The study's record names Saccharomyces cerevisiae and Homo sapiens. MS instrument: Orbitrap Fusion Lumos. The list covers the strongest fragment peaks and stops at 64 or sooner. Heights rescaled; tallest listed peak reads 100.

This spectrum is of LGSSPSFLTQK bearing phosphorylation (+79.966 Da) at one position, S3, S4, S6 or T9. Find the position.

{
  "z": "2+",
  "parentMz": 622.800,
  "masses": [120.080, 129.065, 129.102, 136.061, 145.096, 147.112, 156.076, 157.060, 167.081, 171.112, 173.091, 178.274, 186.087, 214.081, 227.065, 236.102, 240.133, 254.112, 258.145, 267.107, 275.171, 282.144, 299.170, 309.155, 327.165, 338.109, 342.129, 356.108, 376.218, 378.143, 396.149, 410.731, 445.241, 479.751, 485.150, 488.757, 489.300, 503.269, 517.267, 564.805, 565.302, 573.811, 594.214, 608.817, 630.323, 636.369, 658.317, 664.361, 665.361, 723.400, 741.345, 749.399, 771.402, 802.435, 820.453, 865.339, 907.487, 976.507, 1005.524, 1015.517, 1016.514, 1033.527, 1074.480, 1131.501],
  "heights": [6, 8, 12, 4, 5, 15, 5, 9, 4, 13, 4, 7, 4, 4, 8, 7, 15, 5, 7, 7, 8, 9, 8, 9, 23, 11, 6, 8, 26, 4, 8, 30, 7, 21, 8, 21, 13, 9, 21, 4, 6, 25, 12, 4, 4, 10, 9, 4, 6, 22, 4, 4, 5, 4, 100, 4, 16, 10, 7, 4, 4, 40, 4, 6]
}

The modification is on S3: LGS(ph)SPSFLTQK. The observation of b3 at 338.109 and y8 at 907.487 is consistent with S3 and inconsistent with S4. Putting the modification on S3 matches y7²⁺ at 410.731, y6 at 723.400 and y7 at 820.453; putting it on S6 does not. S3 fits y3 at 376.218, y7²⁺ at 410.731 and y7 at 820.453; the alternative, T9, fails to.

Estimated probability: 95%
Fragment annotation: 120.080 is F immonium, 129.102 is y1-H2O, 147.112 is y1, 171.112 is b2, 240.133 is b3-H3PO4, 258.145 is y2-NH3, 275.171 is y2, 327.165 is b4-H3PO4, 338.109 is b3, 376.218 is y3, 410.731 is y7²⁺, 445.241 is y8-H2O²⁺, 488.757 is y9-H3PO4²⁺, 489.300 is y4, 517.267 is y10-H3PO4²⁺, 573.811 is prec-H3PO4²⁺, 636.369 is y5, 658.317 is b7-H3PO4, 723.400 is y6, 771.402 is b8-H3PO4, 802.435 is y7-H2O, 820.453 is y7, 907.487 is y8, 976.507 is y9-H3PO4, 1033.527 is y10-H3PO4, 1074.480 is y9, 1131.501 is y10